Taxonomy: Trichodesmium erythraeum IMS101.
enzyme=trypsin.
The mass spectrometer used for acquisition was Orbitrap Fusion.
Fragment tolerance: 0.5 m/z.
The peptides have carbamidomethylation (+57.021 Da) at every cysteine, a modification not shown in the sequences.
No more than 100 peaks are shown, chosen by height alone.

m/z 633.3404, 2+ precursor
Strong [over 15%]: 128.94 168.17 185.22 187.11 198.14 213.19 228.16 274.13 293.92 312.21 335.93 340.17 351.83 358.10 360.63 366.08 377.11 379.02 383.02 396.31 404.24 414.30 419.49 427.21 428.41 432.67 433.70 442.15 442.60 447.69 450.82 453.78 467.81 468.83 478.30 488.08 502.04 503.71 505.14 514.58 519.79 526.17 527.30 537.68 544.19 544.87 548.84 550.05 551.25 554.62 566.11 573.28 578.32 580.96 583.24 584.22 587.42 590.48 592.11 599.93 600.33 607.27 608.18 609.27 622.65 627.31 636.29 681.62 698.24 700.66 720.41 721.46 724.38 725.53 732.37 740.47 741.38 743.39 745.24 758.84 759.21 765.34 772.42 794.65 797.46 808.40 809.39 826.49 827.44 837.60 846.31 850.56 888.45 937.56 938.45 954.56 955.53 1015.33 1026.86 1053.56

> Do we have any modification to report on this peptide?
None.

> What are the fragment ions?
  627.31 y5
  698.24 y6
  826.49 y7
  954.56 y8
  1053.56 y9
  213.19 b2
  312.21 b3
  808.40 y7-18
  837.60 b8-18
  185.22 a2
  955.53 y8+i

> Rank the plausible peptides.
LVVQQASETYK
How sure: 99%

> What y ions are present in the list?
y5, y6, y7, y8 and y9.